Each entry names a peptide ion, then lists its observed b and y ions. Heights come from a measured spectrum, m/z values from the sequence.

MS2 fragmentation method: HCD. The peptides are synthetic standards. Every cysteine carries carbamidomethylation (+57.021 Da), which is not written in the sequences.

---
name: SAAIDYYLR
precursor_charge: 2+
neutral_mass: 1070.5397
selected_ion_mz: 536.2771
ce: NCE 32
peakList:
  - peak_mz: 159.076
    intensity: 51
    assignment: "b2"
  - peak_mz: 175.119
    intensity: 12
    assignment: "y1"
  - peak_mz: 230.114
    intensity: 36
    assignment: "b3"
  - peak_mz: 288.203
    intensity: 4
    assignment: "y2"
  - peak_mz: 343.198
    intensity: 2
    assignment: "b4"
  - peak_mz: 421.724
    intensity: 1
    assignment: "y6²⁺"
  - peak_mz: 451.266
    intensity: 8
    assignment: "y3"
  - peak_mz: 614.330
    intensity: 42
    assignment: "y4"
  - peak_mz: 729.357
    intensity: 100
    assignment: "y5"
  - peak_mz: 842.441
    intensity: 42
    assignment: "y6"
  - peak_mz: 913.478
    intensity: 54
    assignment: "y7"
  - peak_mz: 984.515
    intensity: 1
    assignment: "y8"

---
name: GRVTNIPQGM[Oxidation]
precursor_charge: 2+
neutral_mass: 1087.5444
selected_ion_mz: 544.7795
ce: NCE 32
peakList:
  - peak_mz: 166.053
    intensity: 29
    assignment: "y1"
  - peak_mz: 214.130
    intensity: 3
    assignment: "b2"
  - peak_mz: 223.075
    intensity: 37
    assignment: "y2"
  - peak_mz: 351.133
    intensity: 5
    assignment: "y3"
  - peak_mz: 369.716
    intensity: 1
    assignment: "b7²⁺"
  - peak_mz: 414.246
    intensity: 2
    assignment: "b4"
  - peak_mz: 448.186
    intensity: 81
    assignment: "y4"
  - peak_mz: 462.257
    intensity: 2
    assignment: "b9²⁺"
  - peak_mz: 528.289
    intensity: 40
    assignment: "b5"
  - peak_mz: 561.270
    intensity: 5
    assignment: "y5"
  - peak_mz: 641.373
    intensity: 100
    assignment: "b6"
  - peak_mz: 738.426
    intensity: 3
    assignment: "b7"
  - peak_mz: 866.484
    intensity: 42
    assignment: "b8"
  - peak_mz: 923.506
    intensity: 15
    assignment: "b9"

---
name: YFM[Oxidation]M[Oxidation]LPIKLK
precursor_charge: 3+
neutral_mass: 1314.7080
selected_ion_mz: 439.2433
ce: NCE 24
peakList:
  - peak_mz: 147.113
    intensity: 23
    assignment: "y1"
  - peak_mz: 260.197
    intensity: 11
    assignment: "y2"
  - peak_mz: 299.718
    intensity: 17
    assignment: "y5²⁺"
  - peak_mz: 311.139
    intensity: 11
    assignment: "b2"
  - peak_mz: 388.292
    intensity: 12
    assignment: "y3"
  - peak_mz: 429.778
    intensity: 8
    assignment: "y7²⁺"
  - peak_mz: 458.174
    intensity: 13
    assignment: "b3"
  - peak_mz: 501.376
    intensity: 13
    assignment: "y4"
  - peak_mz: 503.295
    intensity: 97
    assignment: "y8²⁺"
  - peak_mz: 576.830
    intensity: 100
    assignment: "y9²⁺"
  - peak_mz: 585.309
    intensity: 3
    assignment: "b9²⁺"
  - peak_mz: 598.429
    intensity: 79
    assignment: "y5"
  - peak_mz: 605.210
    intensity: 39
    assignment: "b4"
  - peak_mz: 711.513
    intensity: 11
    assignment: "y6"
  - peak_mz: 718.294
    intensity: 11
    assignment: "b5"
  - peak_mz: 858.548
    intensity: 4
    assignment: "y7"
  - peak_mz: 928.431
    intensity: 8
    assignment: "b7"

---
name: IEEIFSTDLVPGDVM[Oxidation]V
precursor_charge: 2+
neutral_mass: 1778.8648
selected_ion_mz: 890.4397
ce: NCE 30
peakList:
  - peak_mz: 243.134
    intensity: 6
    assignment: "b2"
  - peak_mz: 265.122
    intensity: 14
    assignment: "y2"
  - peak_mz: 364.190
    intensity: 3
    assignment: "y3"
  - peak_mz: 372.177
    intensity: 17
    assignment: "b3"
  - peak_mz: 485.261
    intensity: 5
    assignment: "b4"
  - peak_mz: 632.329
    intensity: 4
    assignment: "b5"
  - peak_mz: 633.291
    intensity: 100
    assignment: "y6"
  - peak_mz: 732.360
    intensity: 7
    assignment: "y7"
  - peak_mz: 935.436
    intensity: 8
    assignment: "b8"
  - peak_mz: 1048.520
    intensity: 3
    assignment: "b9"
  - peak_mz: 1147.588
    intensity: 2
    assignment: "b10"

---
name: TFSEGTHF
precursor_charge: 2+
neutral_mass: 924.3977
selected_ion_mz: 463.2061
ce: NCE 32
peakList:
  - peak_mz: 166.086
    intensity: 13
    assignment: "y1"
  - peak_mz: 249.123
    intensity: 23
    assignment: "b2"
  - peak_mz: 303.145
    intensity: 74
    assignment: "y2"
  - peak_mz: 404.193
    intensity: 10
    assignment: "y3"
  - peak_mz: 461.214
    intensity: 30
    assignment: "y4"
  - peak_mz: 590.257
    intensity: 12
    assignment: "y5"
  - peak_mz: 677.289
    intensity: 100
    assignment: "y6"
  - peak_mz: 824.357
    intensity: 8
    assignment: "y7"

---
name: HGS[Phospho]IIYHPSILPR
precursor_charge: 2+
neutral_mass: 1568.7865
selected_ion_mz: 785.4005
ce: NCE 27
peakList:
  - peak_mz: 175.119
    intensity: 7
    assignment: "y1"
  - peak_mz: 195.088
    intensity: 44
    assignment: "b2"
  - peak_mz: 272.172
    intensity: 19
    assignment: "y2"
  - peak_mz: 362.086
    intensity: 9
    assignment: "b3"
  - peak_mz: 385.256
    intensity: 15
    assignment: "y3"
  - peak_mz: 475.170
    intensity: 4
    assignment: "b4"
  - peak_mz: 588.254
    intensity: 29
    assignment: "b5"
  - peak_mz: 682.425
    intensity: 100
    assignment: "y6"
  - peak_mz: 688.360
    intensity: 17
    assignment: "y11²⁺"
  - peak_mz: 751.317
    intensity: 20
    assignment: "b6"
  - peak_mz: 819.484
    intensity: 55
    assignment: "y7"
  - peak_mz: 888.376
    intensity: 27
    assignment: "b7"
  - peak_mz: 982.547
    intensity: 53
    assignment: "y8"
  - peak_mz: 1095.631
    intensity: 38
    assignment: "y9"
  - peak_mz: 1185.545
    intensity: 5
    assignment: "b10"
  - peak_mz: 1208.715
    intensity: 18
    assignment: "y10"
  - peak_mz: 1298.629
    intensity: 11
    assignment: "b11"
  - peak_mz: 1375.713
    intensity: 5
    assignment: "y11"

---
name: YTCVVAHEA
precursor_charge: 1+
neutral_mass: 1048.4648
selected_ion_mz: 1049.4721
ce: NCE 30
peakList:
  - peak_mz: 356.156
    intensity: 100
    assignment: "y3"
  - peak_mz: 425.149
    intensity: 41
    assignment: "b3"
  - peak_mz: 427.194
    intensity: 62
    assignment: "y4"
  - peak_mz: 524.217
    intensity: 35
    assignment: "b4"
  - peak_mz: 526.262
    intensity: 19
    assignment: "y5"
  - peak_mz: 623.286
    intensity: 20
    assignment: "b5"
  - peak_mz: 694.323
    intensity: 14
    assignment: "b6"
  - peak_mz: 785.361
    intensity: 9
    assignment: "y7"
  - peak_mz: 831.382
    intensity: 33
    assignment: "b7"
  - peak_mz: 960.424
    intensity: 36
    assignment: "b8"

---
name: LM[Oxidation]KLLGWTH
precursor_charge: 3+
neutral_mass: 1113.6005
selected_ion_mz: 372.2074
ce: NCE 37
peakList:
  - peak_mz: 156.077
    intensity: 100
    assignment: "y1"
  - peak_mz: 195.114
    intensity: 2
    assignment: "b3²⁺"
  - peak_mz: 257.124
    intensity: 45
    assignment: "y2"
  - peak_mz: 261.127
    intensity: 6
    assignment: "b2"
  - peak_mz: 308.199
    intensity: 4
    assignment: "b5²⁺"
  - peak_mz: 389.222
    intensity: 10
    assignment: "b3"
  - peak_mz: 443.204
    intensity: 6
    assignment: "y3"
  - peak_mz: 500.225
    intensity: 17
    assignment: "y4"
  - peak_mz: 502.306
    intensity: 4
    assignment: "b4"
  - peak_mz: 613.309
    intensity: 8
    assignment: "y5"
  - peak_mz: 726.393
    intensity: 5
    assignment: "y6"

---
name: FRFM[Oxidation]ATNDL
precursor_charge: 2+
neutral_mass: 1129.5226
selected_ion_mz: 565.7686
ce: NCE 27
peakList:
  - peak_mz: 132.102
    intensity: 34
    assignment: "y1"
  - peak_mz: 247.129
    intensity: 55
    assignment: "y2"
  - peak_mz: 299.644
    intensity: 4
    assignment: "b4²⁺"
  - peak_mz: 304.177
    intensity: 21
    assignment: "b2"
  - peak_mz: 335.163
    intensity: 5
    assignment: "b5²⁺"
  - peak_mz: 361.172
    intensity: 15
    assignment: "y3"
  - peak_mz: 385.686
    intensity: 19
    assignment: "b6²⁺"
  - peak_mz: 442.708
    intensity: 9
    assignment: "b7²⁺"
  - peak_mz: 451.245
    intensity: 8
    assignment: "b3"
  - peak_mz: 462.219
    intensity: 6
    assignment: "y4"
  - peak_mz: 500.221
    intensity: 67
    assignment: "b8²⁺"
  - peak_mz: 533.257
    intensity: 7
    assignment: "y5"
  - peak_mz: 598.281
    intensity: 58
    assignment: "b4"
  - peak_mz: 669.318
    intensity: 63
    assignment: "b5"
  - peak_mz: 770.365
    intensity: 71
    assignment: "b6"
  - peak_mz: 827.360
    intensity: 3
    assignment: "y7"
  - peak_mz: 884.408
    intensity: 72
    assignment: "b7"
  - peak_mz: 999.435
    intensity: 100
    assignment: "b8"

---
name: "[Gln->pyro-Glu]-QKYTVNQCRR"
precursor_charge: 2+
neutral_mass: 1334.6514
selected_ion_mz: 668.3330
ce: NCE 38
peakList:
  - peak_mz: 175.119
    intensity: 77
    assignment: "y1"
  - peak_mz: 240.134
    intensity: 100
    assignment: "b2"
  - peak_mz: 331.220
    intensity: 5
    assignment: "y2"
  - peak_mz: 367.180
    intensity: 6
    assignment: "y5²⁺"
  - peak_mz: 403.198
    intensity: 55
    assignment: "b3"
  - peak_mz: 416.714
    intensity: 11
    assignment: "y6²⁺"
  - peak_mz: 467.238
    intensity: 15
    assignment: "y7²⁺"
  - peak_mz: 491.251
    intensity: 4
    assignment: "y3"
  - peak_mz: 504.245
    intensity: 33
    assignment: "b4"
  - peak_mz: 548.769
    intensity: 15
    assignment: "y8²⁺"
  - peak_mz: 603.314
    intensity: 13
    assignment: "b5"
  - peak_mz: 619.309
    intensity: 5
    assignment: "y4"
  - peak_mz: 733.352
    intensity: 8
    assignment: "y5"
  - peak_mz: 933.468
    intensity: 4
    assignment: "y7"
  - peak_mz: 1161.547
    intensity: 7
    assignment: "b9"

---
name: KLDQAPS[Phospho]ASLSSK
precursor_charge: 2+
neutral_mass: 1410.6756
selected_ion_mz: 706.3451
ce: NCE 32
peakList:
  - peak_mz: 147.113
    intensity: 83
    assignment: "y1"
  - peak_mz: 234.145
    intensity: 83
    assignment: "y2"
  - peak_mz: 242.186
    intensity: 40
    assignment: "b2"
  - peak_mz: 321.177
    intensity: 100
    assignment: "y3"
  - peak_mz: 357.213
    intensity: 68
    assignment: "b3"
  - peak_mz: 434.261
    intensity: 35
    assignment: "y4"
  - peak_mz: 521.293
    intensity: 33
    assignment: "y5"
  - peak_mz: 556.309
    intensity: 85
    assignment: "b5"
  - peak_mz: 592.330
    intensity: 33
    assignment: "y6"
  - peak_mz: 856.381
    intensity: 18
    assignment: "y8"
  - peak_mz: 891.397
    intensity: 15
    assignment: "b8"
  - peak_mz: 927.418
    intensity: 18
    assignment: "y9"
  - peak_mz: 1170.504
    intensity: 18
    assignment: "y11"

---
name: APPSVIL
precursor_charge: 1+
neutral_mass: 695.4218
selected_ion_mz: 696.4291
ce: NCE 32
peakList:
  - peak_mz: 169.097
    intensity: 77
    assignment: "b2"
  - peak_mz: 245.186
    intensity: 4
    assignment: "y2"
  - peak_mz: 266.150
    intensity: 39
    assignment: "b3"
  - peak_mz: 344.254
    intensity: 1
    assignment: "y3"
  - peak_mz: 353.182
    intensity: 25
    assignment: "b4"
  - peak_mz: 452.250
    intensity: 79
    assignment: "b5"
  - peak_mz: 528.339
    intensity: 17
    assignment: "y5"
  - peak_mz: 565.334
    intensity: 63
    assignment: "b6"
  - peak_mz: 625.392
    intensity: 100
    assignment: "y6"

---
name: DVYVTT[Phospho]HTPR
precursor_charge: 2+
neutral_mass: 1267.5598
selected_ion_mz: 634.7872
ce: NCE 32
peakList:
  - peak_mz: 175.119
    intensity: 7
    assignment: "y1"
  - peak_mz: 215.103
    intensity: 70
    assignment: "b2"
  - peak_mz: 272.172
    intensity: 57
    assignment: "y2"
  - peak_mz: 373.219
    intensity: 31
    assignment: "y3"
  - peak_mz: 378.166
    intensity: 100
    assignment: "b3"
  - peak_mz: 396.674
    intensity: 11
    assignment: "y6²⁺"
  - peak_mz: 446.208
    intensity: 26
    assignment: "y7²⁺"
  - peak_mz: 477.234
    intensity: 19
    assignment: "b4"
  - peak_mz: 510.278
    intensity: 39
    assignment: "y4"
  - peak_mz: 527.740
    intensity: 75
    assignment: "y8²⁺"
  - peak_mz: 578.282
    intensity: 7
    assignment: "b5"
  - peak_mz: 792.340
    intensity: 44
    assignment: "y6"
  - peak_mz: 891.408
    intensity: 36
    assignment: "y7"
  - peak_mz: 997.403
    intensity: 6
    assignment: "b8"
  - peak_mz: 1054.472
    intensity: 31
    assignment: "y8"

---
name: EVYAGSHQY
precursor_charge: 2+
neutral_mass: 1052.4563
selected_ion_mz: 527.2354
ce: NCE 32
peakList:
  - peak_mz: 182.081
    intensity: 24
    assignment: "y1"
  - peak_mz: 229.118
    intensity: 43
    assignment: "b2"
  - peak_mz: 310.140
    intensity: 11
    assignment: "y2"
  - peak_mz: 392.182
    intensity: 7
    assignment: "b3"
  - peak_mz: 413.180
    intensity: 11
    assignment: "y7²⁺"
  - peak_mz: 447.199
    intensity: 28
    assignment: "y3"
  - peak_mz: 463.219
    intensity: 3
    assignment: "b4"
  - peak_mz: 534.231
    intensity: 13
    assignment: "y4"
  - peak_mz: 591.252
    intensity: 100
    assignment: "y5"
  - peak_mz: 662.289
    intensity: 99
    assignment: "y6"
  - peak_mz: 825.353
    intensity: 94
    assignment: "y7"